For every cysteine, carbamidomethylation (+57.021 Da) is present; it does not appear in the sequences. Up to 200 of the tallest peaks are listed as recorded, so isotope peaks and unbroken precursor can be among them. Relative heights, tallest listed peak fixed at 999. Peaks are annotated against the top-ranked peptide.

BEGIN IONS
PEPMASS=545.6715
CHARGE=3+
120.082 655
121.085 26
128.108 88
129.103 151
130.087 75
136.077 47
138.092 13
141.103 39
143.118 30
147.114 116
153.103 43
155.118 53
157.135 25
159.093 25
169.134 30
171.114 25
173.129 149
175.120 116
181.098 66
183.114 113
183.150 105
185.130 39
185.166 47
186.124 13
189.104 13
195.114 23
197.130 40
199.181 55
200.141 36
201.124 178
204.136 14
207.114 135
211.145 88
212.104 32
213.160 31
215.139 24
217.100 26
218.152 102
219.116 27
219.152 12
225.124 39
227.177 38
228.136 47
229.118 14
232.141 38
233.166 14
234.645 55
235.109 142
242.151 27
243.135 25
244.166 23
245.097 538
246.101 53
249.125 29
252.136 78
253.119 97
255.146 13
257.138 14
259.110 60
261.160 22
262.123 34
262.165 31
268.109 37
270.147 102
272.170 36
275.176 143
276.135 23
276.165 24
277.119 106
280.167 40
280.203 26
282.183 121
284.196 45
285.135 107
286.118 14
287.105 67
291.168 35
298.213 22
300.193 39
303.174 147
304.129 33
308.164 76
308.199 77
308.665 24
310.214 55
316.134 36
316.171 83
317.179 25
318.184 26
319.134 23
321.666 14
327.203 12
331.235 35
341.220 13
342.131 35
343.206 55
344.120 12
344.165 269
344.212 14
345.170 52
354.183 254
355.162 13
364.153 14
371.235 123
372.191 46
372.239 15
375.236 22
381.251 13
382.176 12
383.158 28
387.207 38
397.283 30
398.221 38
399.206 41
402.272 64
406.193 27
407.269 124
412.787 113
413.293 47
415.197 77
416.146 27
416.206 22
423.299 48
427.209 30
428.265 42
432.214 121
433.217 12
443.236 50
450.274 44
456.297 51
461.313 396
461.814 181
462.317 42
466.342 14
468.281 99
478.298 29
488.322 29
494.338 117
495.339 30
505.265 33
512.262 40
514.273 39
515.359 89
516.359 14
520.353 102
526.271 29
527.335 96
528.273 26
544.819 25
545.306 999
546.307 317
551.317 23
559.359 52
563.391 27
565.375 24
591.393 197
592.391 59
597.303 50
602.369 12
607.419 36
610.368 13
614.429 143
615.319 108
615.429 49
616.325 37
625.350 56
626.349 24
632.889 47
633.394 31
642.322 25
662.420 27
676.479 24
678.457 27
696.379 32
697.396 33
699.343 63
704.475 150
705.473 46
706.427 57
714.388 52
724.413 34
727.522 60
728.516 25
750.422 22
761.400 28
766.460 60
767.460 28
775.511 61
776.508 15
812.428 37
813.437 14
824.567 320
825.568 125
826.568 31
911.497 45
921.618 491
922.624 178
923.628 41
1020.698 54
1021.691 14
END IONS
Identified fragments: y1 = 147.114; y2 = 218.152; y3 = 331.235; y4 = 402.272; y5 = 515.359; y6 = 614.429; y7 = 727.522; y8 = 824.567; y8++ = 412.787; y9 = 921.618; y9++ = 461.313; y10 = 1020.698; y12++ = 632.889; b2 = 201.124; b3 = 300.193; b4 = 371.235; b5 = 468.281; b6 = 615.319; b7 = 714.388; y1-H2O = 129.103; y1-NH3 = 130.087; y2-H2O = 200.141; b2-H2O = 183.114; b3-H2O = 282.183; b5-H2O = 450.274; b6-H2O = 597.303; b7-H2O = 696.379; a2 = 173.129; int. VLA = 284.196; int. LAI = 298.213; int. PPI = 308.199; int. PIV = 310.214; int. APM(ox) = 316.134; int. PM(ox)V = 344.165; int. IVLA = 397.283; int. VPPI = 407.269; int. PIVL = 423.299; int. PIVLA = 494.338; int. PPIVL = 520.353; int. PPIVLA = 591.393; int. PIVLAI = 607.419; int. PM(ox)V iso1 = 345.170; b4 iso1 = 372.239; y9++ iso1 = 461.814; y9++ iso2 = 462.317; int. PIVLA iso1 = 495.339; y5 iso1 = 516.359; int. PPIVLA iso1 = 592.391; y6 iso1 = 615.429; b6 iso1 = 616.325; y12++ iso1 = 633.394; y8 iso1 = 825.568; y8 iso2 = 826.568; y9 iso1 = 922.624; y9 iso2 = 923.628
Peptide call: VTVAPM(ox)VPPIVLAIAK (99%)
Elemental formula: C77H135N17O19S | Calculated mass: 1633.9841 Da | Bond coverage: 14 of 15 | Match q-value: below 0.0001

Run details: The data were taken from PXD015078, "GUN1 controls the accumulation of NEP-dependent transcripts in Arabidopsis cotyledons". Sample species: Arabidopsis thaliana. Proteolysis was carried out with trypsin. Spectra were acquired on Q Exactive.